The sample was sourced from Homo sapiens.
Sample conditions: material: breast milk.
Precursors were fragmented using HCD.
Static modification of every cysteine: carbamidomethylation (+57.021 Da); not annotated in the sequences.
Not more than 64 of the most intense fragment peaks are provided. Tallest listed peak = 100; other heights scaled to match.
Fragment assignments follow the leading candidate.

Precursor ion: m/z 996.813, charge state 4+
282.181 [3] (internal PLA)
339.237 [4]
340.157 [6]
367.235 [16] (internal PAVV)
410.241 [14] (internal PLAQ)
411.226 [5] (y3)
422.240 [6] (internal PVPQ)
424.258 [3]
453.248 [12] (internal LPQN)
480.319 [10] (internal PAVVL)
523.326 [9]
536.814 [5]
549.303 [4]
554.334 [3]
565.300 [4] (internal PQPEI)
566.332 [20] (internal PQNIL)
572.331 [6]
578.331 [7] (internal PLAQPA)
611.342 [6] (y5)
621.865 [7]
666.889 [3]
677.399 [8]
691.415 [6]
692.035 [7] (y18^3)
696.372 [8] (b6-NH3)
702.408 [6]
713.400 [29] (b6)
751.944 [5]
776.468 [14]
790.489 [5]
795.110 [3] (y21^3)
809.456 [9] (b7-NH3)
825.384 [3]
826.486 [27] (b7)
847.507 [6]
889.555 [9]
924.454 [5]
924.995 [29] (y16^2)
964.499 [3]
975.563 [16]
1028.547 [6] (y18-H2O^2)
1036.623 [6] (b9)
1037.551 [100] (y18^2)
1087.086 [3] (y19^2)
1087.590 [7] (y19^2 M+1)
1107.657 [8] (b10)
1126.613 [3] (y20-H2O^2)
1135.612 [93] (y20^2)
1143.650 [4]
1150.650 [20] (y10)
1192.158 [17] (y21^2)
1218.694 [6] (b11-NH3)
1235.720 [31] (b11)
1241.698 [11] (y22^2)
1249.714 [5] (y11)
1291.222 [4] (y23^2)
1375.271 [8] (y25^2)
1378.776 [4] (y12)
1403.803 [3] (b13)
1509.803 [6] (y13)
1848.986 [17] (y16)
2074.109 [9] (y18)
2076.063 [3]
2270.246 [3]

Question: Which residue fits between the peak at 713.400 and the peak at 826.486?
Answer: Between the peaks lies a gap of 113.086, matching leucine or isoleucine (L/I), for which the residue mass is 113.084.

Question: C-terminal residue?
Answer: K (lysine).

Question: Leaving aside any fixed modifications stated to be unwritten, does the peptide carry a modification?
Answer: No, none to report.

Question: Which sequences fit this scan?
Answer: FLPQNILPLAQPAVVLPVPQPEIMEVPKAKDTVYTK, 0.99

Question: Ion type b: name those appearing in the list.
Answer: b6, b7, b9, b10, b11 and b13.

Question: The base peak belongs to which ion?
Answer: The annotation at m/z 1037.551 is y18^2, which stands for the last 18 residues (PQPEIMEVPKAKDTVYTK), charge 2+.